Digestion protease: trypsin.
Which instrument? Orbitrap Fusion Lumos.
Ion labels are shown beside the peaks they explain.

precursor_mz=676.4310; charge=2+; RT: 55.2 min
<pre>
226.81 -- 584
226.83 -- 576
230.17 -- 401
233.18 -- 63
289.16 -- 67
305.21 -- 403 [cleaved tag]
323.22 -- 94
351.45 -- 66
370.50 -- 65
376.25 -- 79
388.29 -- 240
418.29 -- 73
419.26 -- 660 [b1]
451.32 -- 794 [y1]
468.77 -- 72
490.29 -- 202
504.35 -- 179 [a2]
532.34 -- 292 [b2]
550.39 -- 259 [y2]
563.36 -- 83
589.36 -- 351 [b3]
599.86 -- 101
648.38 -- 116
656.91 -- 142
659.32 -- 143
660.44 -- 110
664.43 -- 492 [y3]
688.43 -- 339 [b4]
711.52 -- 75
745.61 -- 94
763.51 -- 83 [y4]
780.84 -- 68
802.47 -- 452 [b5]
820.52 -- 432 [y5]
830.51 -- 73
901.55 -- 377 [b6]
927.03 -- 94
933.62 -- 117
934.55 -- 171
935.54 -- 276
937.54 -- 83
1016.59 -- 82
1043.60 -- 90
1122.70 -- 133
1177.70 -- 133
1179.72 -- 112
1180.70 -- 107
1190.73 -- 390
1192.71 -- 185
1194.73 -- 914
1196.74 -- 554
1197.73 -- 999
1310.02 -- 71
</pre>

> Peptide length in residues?
It has 7 residues.

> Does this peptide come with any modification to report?
Yes. To report: a TMTpro tag on the N-terminus and a TMTpro tag on K7.

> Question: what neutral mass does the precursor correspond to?
1350.847 Da [(m/z − 1.00728) × 2].

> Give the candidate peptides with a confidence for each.
(+304.21)-NIGVNVK(+304.21), 99%

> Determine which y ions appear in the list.
y1, y2, y3, y4 and y5.

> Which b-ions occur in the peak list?
b1, b2, b3, b4, b5 and b6.